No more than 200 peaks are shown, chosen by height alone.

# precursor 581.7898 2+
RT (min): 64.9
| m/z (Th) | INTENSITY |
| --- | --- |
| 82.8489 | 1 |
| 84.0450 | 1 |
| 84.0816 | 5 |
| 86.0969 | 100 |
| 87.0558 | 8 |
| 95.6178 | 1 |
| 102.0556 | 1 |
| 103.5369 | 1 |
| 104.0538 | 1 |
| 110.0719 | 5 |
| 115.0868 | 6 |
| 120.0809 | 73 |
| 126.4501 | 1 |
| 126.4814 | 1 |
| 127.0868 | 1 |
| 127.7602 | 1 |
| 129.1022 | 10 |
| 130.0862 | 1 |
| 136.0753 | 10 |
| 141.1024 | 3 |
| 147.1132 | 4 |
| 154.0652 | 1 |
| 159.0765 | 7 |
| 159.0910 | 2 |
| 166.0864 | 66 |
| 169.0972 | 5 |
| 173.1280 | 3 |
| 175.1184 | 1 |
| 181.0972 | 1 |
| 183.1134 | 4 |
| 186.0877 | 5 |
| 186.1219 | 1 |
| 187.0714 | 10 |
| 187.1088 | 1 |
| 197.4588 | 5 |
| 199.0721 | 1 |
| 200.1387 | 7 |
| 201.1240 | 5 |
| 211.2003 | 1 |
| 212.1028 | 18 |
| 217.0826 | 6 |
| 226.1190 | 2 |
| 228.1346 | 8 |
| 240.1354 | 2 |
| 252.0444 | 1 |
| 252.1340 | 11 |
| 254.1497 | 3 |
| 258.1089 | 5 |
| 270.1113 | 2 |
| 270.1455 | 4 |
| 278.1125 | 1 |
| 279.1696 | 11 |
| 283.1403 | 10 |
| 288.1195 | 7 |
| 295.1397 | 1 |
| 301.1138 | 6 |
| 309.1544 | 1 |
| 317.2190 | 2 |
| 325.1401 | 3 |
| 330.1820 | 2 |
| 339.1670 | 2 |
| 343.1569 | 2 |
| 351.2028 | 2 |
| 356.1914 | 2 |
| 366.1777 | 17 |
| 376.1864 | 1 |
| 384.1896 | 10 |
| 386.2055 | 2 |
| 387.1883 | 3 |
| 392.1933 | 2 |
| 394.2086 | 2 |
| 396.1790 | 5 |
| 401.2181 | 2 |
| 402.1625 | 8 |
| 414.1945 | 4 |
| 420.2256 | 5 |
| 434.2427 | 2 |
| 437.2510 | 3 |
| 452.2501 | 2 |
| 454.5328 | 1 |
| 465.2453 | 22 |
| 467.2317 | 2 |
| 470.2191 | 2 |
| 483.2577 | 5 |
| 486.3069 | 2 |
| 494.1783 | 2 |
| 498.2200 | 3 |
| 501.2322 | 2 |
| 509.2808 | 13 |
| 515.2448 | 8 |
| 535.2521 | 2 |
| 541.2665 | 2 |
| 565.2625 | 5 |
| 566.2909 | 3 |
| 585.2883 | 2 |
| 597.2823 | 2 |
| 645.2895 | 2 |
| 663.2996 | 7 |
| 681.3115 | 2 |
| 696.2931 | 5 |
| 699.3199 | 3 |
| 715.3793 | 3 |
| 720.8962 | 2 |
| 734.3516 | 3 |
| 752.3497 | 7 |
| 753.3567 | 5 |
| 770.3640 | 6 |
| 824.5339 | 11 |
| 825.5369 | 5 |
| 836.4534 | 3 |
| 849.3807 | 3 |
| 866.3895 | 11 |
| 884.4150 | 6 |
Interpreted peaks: 166.0864 y(1) +F, 279.1696 y(2) +L, 212.1028 b(3) +GGP, 283.1403 b(4) +A, 384.1896 b(5) +T, 483.2577 b(6) +V, 699.3199 b(8) +TD, 770.3640 b(9) +A, 884.4150 b(10) +N, 376.1864 y(3)-NH3, 663.2996 y(6)-NH3, 366.1777 b(5)-H2O, 465.2453 b(6)-H2O, 566.2909 b(7)-H2O, 681.3115 b(8)-H2O, 752.3497 b(9)-H2O, 866.3895 b(10)-H2O, 87.0558 a(2), 356.1914 a(5), 141.1024 internal-PA-CO, 159.0765 internal-DA-CO, 169.0972 internal-PA, 173.1280 internal-TV-CO, 183.1134 internal-TV-H2O, 186.0877 internal-AN, 187.0714 internal-DA, 199.0721 internal-TD-H2O, 200.1387 internal-NL-CO, 201.1240 internal-TV, 217.0826 internal-TD, 226.1190 internal-GPA, 228.1346 internal-NL, 252.1340 internal-PAT-H2O, 270.1455 internal-PAT, 288.1195 internal-TDA, 301.1138 internal-DAN, 387.1883 internal-VTDA, 402.1625 internal-TDAN, 585.2883 internal-PATVTD, 86.0969 Imm-L/I, 120.0809 Imm-F, 753.3567 b(9)-H2O+i
Leading candidate: GGPATVTDANLF
How sure: 0.99
Mods: none
Elemental formula: C51H79N13O18
Precursor mass error: -1.3 ppm
Explained intensity: 71%
Cleavages seen: 8 of 11
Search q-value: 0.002
Protein's organism: Sordaria macrospora
Measured neutral mass: 1161.565 Da
Cleavage: one end was not made by the enzyme

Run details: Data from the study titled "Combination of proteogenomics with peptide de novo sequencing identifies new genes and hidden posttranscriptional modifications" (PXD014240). The sample was taken from Sordaria macrospora. Recorded for this sample: strain: R19027 (wild type); genotype: wild type; genome: PRJNA391581; material: mycelium; time: 7 days; medium: BMM liquid medium; method: trypsin digestion, pH 8. The proteins underwent trypsin digestion.